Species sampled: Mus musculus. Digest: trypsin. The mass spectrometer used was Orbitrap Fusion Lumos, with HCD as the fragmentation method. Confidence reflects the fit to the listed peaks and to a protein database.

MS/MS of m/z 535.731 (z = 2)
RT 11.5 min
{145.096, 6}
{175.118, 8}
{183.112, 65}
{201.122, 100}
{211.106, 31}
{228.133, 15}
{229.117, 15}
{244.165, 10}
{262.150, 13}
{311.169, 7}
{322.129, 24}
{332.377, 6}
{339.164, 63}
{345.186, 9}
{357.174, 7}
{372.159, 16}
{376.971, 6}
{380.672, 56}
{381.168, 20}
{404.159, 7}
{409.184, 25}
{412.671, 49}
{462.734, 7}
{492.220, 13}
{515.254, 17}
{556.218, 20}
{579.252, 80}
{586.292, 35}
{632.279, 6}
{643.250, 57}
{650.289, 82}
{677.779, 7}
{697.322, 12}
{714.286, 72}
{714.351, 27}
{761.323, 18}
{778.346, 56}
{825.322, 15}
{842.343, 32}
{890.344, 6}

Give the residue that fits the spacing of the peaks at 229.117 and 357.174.
A gap of 128.057 fits glutamine (Q), residue mass 128.059.

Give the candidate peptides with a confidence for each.
EVQASM[Oxidation]M[Oxidation]SR (prob. 99%)

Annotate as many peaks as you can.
{"175.118": "y1", "262.150": "y2", "409.184": "y3", "556.218": "y4", "643.250": "y5", "322.129": "y5++", "714.286": "y6", "842.343": "y7", "229.117": "b2", "357.174": "b3", "345.186": "y3-CH4SO", "492.220": "y4-CH4SO", "579.252": "y5-CH4SO", "650.289": "y6-CH4SO", "778.346": "y7-CH4SO", "825.322": "y7-NH3", "412.671": "y7-H2O++", "211.106": "b2-H2O", "339.164": "b3-H2O", "201.122": "a2", "228.133": "internal VQ"}

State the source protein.
Cytoskeleton-associated protein 4 (Ckap4, Q8BMK4), residues 275 to 283.

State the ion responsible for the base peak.
The peak at m/z 201.122 is a2: the first 2 residues (EV), charge 1+, minus CO.

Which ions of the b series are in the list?
b2 and b3.